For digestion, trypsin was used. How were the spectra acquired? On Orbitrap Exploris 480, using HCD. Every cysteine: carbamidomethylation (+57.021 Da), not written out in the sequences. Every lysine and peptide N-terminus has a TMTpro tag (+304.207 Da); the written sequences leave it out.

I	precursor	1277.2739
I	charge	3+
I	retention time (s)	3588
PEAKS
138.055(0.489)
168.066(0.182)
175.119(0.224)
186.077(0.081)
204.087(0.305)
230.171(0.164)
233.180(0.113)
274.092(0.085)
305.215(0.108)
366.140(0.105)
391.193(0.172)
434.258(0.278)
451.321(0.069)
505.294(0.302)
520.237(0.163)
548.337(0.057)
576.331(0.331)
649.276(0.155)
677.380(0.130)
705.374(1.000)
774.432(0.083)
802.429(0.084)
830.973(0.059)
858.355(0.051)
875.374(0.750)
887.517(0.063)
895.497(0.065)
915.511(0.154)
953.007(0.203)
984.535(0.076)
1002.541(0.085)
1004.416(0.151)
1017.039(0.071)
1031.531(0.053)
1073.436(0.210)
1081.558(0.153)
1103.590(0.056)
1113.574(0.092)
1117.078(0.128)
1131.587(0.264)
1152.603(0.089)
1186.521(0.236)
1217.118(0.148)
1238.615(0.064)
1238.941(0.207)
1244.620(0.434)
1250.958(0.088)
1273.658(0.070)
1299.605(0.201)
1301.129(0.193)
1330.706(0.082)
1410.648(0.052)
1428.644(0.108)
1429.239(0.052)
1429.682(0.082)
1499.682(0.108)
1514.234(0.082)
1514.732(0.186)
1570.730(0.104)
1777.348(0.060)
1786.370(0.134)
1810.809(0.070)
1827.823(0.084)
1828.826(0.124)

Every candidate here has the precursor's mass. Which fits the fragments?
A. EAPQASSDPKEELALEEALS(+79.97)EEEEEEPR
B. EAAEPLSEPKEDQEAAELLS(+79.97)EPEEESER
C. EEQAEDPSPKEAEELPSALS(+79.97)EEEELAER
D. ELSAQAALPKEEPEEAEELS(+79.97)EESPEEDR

The answer is B, EAAEPLSEPKEDQEAAELLS(+79.97)EPEEESER. b and y ions with a match: 6 for A, 23 for B, 3 for C and 2 for D.

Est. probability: 99%
Peak assignments:
mz,ion
175.119,y1
305.215,whole tag
391.193,y3
434.258,b1
505.294,b2
520.237,y4
548.337,a3
576.331,b3
649.276,y5
677.380,a4
705.374,b4
774.432,a5
802.429,b5
830.973,b10++
858.355,y7-NH3
875.374,y7
887.517,a6
895.497,b11++
915.511,b6
953.007,b12++
984.535,b7-H2O
1002.541,b7
1004.416,y8
1017.039,b13++
1031.531,internal PKEDQE
1073.436,y9-H3PO4
1081.558,b14++
1103.590,a8
1113.574,b8-H2O
1117.078,b15++
1131.587,b8
1152.603,b16++
1186.521,y10-H3PO4
1217.118,b17++
1244.620,precursor-H3PO4+++
1273.658,b18++
1299.605,y11-H3PO4
1301.129,y20-H3PO4++
1428.644,y12-H3PO4
1429.239,b21-H3PO4++
1499.682,y13-H3PO4
1514.234,y24-H3PO4++
1514.732,y24-H3PO4++ 13C
1570.730,y14-H3PO4
1827.823,y16-H3PO4
1828.826,y16-H3PO4 13C